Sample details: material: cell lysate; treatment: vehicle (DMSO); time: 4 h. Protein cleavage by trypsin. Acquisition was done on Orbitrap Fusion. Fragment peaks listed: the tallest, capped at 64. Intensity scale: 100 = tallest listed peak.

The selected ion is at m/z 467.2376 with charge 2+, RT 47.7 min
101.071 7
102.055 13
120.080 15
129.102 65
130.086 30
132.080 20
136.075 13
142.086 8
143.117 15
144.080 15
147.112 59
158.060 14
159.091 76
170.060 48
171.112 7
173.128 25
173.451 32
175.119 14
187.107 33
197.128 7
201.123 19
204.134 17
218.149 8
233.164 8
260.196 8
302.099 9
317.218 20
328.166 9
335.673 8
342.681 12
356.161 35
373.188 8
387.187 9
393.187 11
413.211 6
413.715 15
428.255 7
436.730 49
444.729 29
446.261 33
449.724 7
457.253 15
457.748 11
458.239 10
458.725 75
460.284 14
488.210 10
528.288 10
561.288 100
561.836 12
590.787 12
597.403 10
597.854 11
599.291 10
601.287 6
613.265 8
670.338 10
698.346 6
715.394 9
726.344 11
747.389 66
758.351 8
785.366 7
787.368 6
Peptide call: WK(cm)DEGIK - more likely than not
Annotation: 102.06 [imm E], 129.10 [y(1)-H2O], 130.09 [y(1)-NH3], 143.12 [internal-GI-CO], 147.11 [y(1)], 159.09 [imm W], 171.11 [internal-GI], 260.20 [y(2)], 302.10 [internal-DEG], 317.22 [y(3)], 356.16 [b(2)-NH3], 373.19 [b(2)], 428.26 [y(4)-H2O], 446.26 [y(4)], 458.24 [precursor-H2O(2+)], 458.73 [precursor-NH3(2+)], 488.21 [b(3)], 561.29 [y(5)], 747.39 [y(6)], 787.37 [b(6)]